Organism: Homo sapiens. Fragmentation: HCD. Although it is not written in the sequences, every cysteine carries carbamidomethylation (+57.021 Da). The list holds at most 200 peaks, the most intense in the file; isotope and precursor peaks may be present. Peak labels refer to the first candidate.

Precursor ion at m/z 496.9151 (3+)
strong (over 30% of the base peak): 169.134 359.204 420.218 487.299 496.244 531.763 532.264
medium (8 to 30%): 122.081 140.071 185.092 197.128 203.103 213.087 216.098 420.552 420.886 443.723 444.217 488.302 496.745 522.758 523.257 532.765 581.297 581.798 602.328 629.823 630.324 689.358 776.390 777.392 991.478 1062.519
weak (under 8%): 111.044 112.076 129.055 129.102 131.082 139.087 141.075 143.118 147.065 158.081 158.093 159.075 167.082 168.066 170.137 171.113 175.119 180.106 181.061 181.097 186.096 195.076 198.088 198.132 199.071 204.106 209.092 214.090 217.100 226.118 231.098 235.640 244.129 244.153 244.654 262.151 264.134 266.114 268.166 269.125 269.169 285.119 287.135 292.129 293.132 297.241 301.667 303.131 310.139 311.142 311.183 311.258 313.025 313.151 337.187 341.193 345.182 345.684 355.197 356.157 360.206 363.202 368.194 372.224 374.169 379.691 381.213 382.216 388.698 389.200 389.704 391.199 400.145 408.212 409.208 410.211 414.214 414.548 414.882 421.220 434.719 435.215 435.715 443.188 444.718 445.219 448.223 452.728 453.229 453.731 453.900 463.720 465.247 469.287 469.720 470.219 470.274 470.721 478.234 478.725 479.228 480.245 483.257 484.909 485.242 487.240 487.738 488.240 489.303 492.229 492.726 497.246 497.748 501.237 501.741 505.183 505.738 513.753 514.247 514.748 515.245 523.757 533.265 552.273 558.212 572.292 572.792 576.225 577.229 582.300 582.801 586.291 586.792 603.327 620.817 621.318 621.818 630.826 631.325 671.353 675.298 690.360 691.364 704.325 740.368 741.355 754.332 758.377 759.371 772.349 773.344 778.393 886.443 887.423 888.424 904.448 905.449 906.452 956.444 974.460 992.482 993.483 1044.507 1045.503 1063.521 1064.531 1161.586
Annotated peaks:
  175.119 y1
  262.151 y2
  359.204 y3
  180.106 y3++
  487.299 y4
  244.153 y4++
  602.328 y5
  301.667 y5++
  689.358 y6
  345.182 y6++
  776.390 y7
  388.698 y7++
  904.448 y8
  452.728 y8++
  991.478 y9
  1062.519 y10
  531.763 y10++
  1161.586 y11
  581.297 y11++
  629.823 y12++
  420.218 y12+++
  453.900 y13+++
  231.098 b2
  158.093 y1-NH3
  341.193 y3-H2O
  469.287 y4-H2O
  470.274 y4-NH3
  235.640 y4-NH3++
  671.353 y6-H2O
  758.377 y7-H2O
  379.691 y7-H2O++
  886.443 y8-H2O
  443.723 y8-H2O++
  444.217 y8-NH3++
  974.460 y9-NH3
  487.240 y9-H2O++
  1044.507 y10-H2O
  522.758 y10-H2O++
  572.292 y11-H2O++
  620.817 y12-H2O++
  213.087 b2-H2O
  310.139 b3-H2O
  409.208 b4-H2O
  480.245 b5-H2O
  203.103 a2
  131.082 int AS-CO
  143.118 int VA-CO
  159.075 int AS
  167.082 int PS-H2O
  169.134 int PV-CO
  171.113 int VA
  185.092 int PS
  197.128 int PV
  198.088 int SQ-H2O
  216.098 int SQ
  244.129 int DK
  268.166 int PVA
  269.125 int ASQ-H2O
  285.119 int SQS-H2O
  287.135 int ASQ
  303.131 int SQS
  355.197 int PVAS
  374.169 int ASQS
  483.257 int PVASQ
  170.137 int PV-CO M+1
  186.096 int PS M+1
  198.132 int PV M+1
  204.106 a2 M+1
  214.090 b2-H2O M+1
  217.100 int SQ M+1
  244.654 y4++ M+1
  269.169 int PVA M+1
  311.142 b3-H2O M+1
  345.684 y6++ M+1
  360.206 y3 M+1
  389.200 y7++ M+1
  389.704 y7++ M+2
  410.211 b4-H2O M+1
  420.552 y12+++ M+1
  420.886 y12+++ M+2
  421.220 y12+++ M+3
  444.718 y8-NH3++ M+1
  445.219 y8-NH3++ M+2
  453.229 y8++ M+1
  453.731 y8++ M+2
  487.738 y9-H2O++ M+1
  488.240 y9-H2O++ M+2
  488.302 y4 M+1
  489.303 y4 M+2
  523.257 y10-H2O++ M+1
  523.757 y10-H2O++ M+2
  532.264 y10++ M+1
  532.765 y10++ M+2
  533.265 y10++ M+3
  572.792 y11-H2O++ M+1
  581.798 y11++ M+1
  582.300 y11++ M+2
  582.801 y11++ M+3
  603.327 y5 M+1
  621.318 y12-H2O++ M+1
  621.818 y12-H2O++ M+2
  630.324 y12++ M+1
  630.826 y12++ M+2
  631.325 y12++ M+3
  690.360 y6 M+1
  691.364 y6 M+2
  777.392 y7 M+1
  778.393 y7 M+2
  905.449 y8 M+1
  906.452 y8 M+2
  992.482 y9 M+1
  993.483 y9 M+2
  1045.503 y10-H2O M+1
  1063.521 y10 M+1
  1064.531 y10 M+2
Leading candidate: ETPVASQSSDKPSR
Conf.: 0.99
Modified residues: none | Chemical formula: C60H101N19O25 | Calculated monoisotopic mass: 1487.7216 Da | Cleavages seen: 13 of 13 | Protein's organism: Homo sapiens | Residues whose order the peaks leave open: none